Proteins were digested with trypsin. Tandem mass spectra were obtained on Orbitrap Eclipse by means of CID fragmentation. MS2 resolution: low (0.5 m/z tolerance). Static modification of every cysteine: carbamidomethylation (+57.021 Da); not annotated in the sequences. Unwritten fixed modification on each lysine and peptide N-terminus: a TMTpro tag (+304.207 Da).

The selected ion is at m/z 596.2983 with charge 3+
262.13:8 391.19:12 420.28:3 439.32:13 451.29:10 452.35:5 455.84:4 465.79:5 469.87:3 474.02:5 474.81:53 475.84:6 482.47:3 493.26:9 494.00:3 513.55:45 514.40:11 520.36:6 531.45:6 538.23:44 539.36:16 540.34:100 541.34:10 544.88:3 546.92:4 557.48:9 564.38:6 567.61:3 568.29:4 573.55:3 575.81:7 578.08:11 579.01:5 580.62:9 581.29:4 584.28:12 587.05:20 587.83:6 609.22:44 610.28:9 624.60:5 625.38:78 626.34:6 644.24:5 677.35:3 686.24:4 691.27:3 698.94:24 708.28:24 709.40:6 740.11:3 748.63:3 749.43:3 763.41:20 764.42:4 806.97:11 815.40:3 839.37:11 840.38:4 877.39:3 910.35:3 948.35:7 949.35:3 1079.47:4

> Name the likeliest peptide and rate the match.
GMPTGEAMVAFESR
ID confidence: 99%

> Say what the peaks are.
262.13 (y2); 391.19 (y3); 420.28 (y7^2); 439.32 (b6^2); 455.84 (y8^2); 474.81 (b7^2); 493.26 (b2); 538.23 (y4); 539.36 (y4+i); 540.34 (b8^2); 609.22 (y5); 610.28 (y5+i); 625.38 (b10^2); 698.94 (b11^2); 708.28 (y6); 709.40 (y6+i); 763.41 (b12^2); 806.97 (b13^2); 839.37 (y7); 840.38 (y7+i); 877.39 (b6); 910.35 (y8); 948.35 (b7); 949.35 (b7+i); 1079.47 (b8)

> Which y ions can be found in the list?
y2, y3, y4, y5, y6, y7 and y8.